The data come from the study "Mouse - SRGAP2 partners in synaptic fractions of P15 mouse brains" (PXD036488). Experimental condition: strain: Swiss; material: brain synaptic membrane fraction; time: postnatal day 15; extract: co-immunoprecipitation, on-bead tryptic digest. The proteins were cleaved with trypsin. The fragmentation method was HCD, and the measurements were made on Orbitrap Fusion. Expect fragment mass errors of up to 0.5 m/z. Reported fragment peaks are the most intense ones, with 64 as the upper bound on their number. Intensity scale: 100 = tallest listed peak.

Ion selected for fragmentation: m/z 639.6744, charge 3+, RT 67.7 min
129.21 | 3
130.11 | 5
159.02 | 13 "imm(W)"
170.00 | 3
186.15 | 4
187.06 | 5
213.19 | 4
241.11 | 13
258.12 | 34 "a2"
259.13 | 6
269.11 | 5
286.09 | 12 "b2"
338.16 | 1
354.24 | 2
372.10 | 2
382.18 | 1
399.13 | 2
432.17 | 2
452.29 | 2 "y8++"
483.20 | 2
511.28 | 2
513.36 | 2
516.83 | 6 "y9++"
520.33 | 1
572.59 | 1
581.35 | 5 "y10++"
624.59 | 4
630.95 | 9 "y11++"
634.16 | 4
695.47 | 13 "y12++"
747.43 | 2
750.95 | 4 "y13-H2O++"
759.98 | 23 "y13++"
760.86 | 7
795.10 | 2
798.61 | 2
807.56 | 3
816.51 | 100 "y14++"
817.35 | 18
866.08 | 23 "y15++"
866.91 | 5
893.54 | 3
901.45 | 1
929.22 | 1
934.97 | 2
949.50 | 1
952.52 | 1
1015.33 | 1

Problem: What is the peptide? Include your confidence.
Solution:
1) WVLEEVEERTTLSGLR, probability 0.99